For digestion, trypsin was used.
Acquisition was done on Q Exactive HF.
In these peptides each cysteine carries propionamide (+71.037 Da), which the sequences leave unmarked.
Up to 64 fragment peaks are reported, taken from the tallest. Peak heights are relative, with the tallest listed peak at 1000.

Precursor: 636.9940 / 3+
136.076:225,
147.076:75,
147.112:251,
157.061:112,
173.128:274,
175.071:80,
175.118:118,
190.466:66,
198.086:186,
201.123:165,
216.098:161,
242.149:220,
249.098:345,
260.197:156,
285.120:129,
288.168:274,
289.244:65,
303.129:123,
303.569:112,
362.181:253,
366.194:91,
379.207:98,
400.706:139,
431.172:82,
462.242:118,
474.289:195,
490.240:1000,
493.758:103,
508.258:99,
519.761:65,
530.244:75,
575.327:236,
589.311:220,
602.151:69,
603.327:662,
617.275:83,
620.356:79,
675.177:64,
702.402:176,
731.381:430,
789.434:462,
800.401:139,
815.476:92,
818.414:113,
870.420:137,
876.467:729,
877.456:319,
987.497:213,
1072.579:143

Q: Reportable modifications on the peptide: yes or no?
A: Yes. To report: cyclisation to pyroglutamate on the N-terminus.

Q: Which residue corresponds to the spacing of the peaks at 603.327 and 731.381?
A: The match is glutamine (Q): gap 128.054, residue mass 128.059.

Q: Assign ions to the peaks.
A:
* 147.11 = y1 +K
* 260.20 = y2 +I
* 474.29 = y4 +DV
* 702.40 = y6 +LD
* 789.43 = y7 +S
* 876.47 = y8 +S
* 249.10 = b2 +[Gln->pyro-Glu]-QH
* 362.18 = b3 +L
* 490.24 = b4 +Q
* 603.33 = b5 +I
* 731.38 = b6 +Q
* 366.19 = b6++
* 818.41 = b7 +S
* 987.50 = y9-NH3
* 493.76 = y9-H2O++
* 800.40 = b7-H2O
* 400.71 = b7-H2O++
* 462.24 = a4
* 575.33 = a5
* 147.08 = int SS-CO
* 157.06 = int SS-H2O
* 173.13 = int SL-CO
* 175.07 = int SS
* 198.09 = int QS-H2O
* 201.12 = int SL
* 216.10 = int QS
* 242.15 = int LQ
* 285.12 = int QSS-H2O
* 303.13 = int QSS
* 379.21 = int HLQ

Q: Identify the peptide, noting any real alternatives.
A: [Gln->pyro-Glu]-QHLQIQSSQSSLDDVIK
Est. probability: 99%
Alternatives: none

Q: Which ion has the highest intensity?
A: m/z 490.240 represents b4, namely the first 4 residues (QHLQ), charge 1+.

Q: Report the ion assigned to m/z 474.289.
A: Peak at m/z 474.289, assigned y4: the last 4 residues (DVIK), charge 1+.